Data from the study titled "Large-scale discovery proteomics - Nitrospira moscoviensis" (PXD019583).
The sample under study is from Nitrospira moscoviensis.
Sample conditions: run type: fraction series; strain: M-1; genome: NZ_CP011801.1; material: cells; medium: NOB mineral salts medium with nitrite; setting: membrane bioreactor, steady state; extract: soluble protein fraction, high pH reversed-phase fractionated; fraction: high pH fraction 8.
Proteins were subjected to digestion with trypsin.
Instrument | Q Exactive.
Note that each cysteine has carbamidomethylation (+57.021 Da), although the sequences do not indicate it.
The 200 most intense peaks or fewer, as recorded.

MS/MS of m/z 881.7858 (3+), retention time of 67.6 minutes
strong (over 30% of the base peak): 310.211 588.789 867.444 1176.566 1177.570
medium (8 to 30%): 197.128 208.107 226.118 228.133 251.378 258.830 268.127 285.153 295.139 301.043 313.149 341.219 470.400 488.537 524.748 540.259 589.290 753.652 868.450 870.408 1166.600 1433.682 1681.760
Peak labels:
- y8, 867.444
- y10²⁺ +PD, 540.259
- y11 +P, 1176.566
- y11²⁺, 588.789
- y13 +QE, 1433.682
- y15 +FT, 1681.760
- b3 +GPA, 226.118
- b4 +S, 313.149
- b3-H2O, 208.107
- b4-H2O, 295.139
- a4, 285.153
- int(PV), 197.128
- int(IN), 228.133
- int(PVI), 310.211
- int(IIN), 341.219
- y11²⁺ iso1, 589.290
- y8 iso1, 868.450
- y11 iso1, 1177.570
Proposed sequence: GPASPVIINLFTQEPPDGHESRPGK
Confidence: 90%
PTMs: none
Calculated monoisotopic mass: 2642.3453 Da
Mass error: -3.7 ppm
From protein: Appr-1-p processing enzyme family protein (NITMOv2_0033, A0A0K2G7B8)
Neutral mass: 2642.336 Da
Stretches of unproven order: G1-A3, P5-L10, F11-T12, Q13-E14, P16-D17, G18-K25